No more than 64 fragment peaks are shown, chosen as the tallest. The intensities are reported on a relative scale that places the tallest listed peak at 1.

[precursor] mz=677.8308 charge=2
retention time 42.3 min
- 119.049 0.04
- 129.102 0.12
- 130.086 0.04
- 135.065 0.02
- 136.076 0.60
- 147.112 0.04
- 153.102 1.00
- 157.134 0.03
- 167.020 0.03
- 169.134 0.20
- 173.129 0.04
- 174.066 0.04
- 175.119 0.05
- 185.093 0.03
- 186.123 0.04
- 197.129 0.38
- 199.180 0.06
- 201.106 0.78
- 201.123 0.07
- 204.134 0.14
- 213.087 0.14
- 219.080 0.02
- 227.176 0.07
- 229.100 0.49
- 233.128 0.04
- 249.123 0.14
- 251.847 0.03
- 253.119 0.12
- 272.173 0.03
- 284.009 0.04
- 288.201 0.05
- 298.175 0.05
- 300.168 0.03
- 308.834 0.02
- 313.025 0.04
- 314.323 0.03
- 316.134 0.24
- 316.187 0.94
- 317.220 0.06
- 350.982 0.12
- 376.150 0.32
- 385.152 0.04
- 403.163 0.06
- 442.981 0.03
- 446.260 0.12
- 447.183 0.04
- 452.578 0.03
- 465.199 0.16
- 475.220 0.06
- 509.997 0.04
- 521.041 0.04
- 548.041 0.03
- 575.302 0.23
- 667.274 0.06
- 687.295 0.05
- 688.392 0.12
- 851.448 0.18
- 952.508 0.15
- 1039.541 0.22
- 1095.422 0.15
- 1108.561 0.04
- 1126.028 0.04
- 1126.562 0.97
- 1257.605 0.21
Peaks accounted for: 147.112 y1 | 204.134 y2 | 317.220 y3 | 446.260 y4 | 575.302 y5 | 688.392 y6 | 851.448 y7 | 952.508 y8 | 1039.541 y9 | 1126.562 y10 | 1257.605 y11 | 229.100 b2 | 316.134 b3 | 403.163 b4 | 667.274 b6 | 129.102 y1-H2O | 130.086 y1-NH3 | 186.123 y2-H2O | 1108.561 y10-H2O | 385.152 b4-H2O | 201.106 a2 | 219.080 int. MS | 136.076 imm Y
Peptide candidates:
#1 PMSSTYIEELGK	secure, 99%
Modifications: none; Mass error: -1.2 ppm; Bonds covered: 11 of 11; From protein: Calpastatin (CAST, P20810); Location: 185-196; Species: Homo sapiens; Measured neutral mass: 1353.647 Da; Order not fixed by the main ion series: none

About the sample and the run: Origin (species): Homo sapiens. These are HCD spectra.